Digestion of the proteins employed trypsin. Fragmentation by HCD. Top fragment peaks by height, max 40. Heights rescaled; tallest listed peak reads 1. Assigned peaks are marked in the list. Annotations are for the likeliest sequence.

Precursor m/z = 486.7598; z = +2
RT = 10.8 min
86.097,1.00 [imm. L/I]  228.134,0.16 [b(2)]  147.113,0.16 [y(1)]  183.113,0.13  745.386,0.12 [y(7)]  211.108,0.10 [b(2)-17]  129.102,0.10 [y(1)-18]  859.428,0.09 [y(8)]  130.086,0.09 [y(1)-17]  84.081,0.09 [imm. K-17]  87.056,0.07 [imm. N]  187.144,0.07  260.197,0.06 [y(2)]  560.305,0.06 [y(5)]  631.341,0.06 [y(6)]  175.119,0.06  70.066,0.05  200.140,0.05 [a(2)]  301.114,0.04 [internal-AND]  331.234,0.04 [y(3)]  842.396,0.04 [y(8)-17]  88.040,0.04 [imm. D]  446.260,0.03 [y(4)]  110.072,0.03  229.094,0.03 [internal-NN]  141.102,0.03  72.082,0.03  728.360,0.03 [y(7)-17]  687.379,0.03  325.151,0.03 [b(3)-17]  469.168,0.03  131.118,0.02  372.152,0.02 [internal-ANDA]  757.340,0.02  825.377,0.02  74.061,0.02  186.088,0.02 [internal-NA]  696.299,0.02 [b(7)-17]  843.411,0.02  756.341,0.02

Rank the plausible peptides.
1) LNNANDAIK [99%]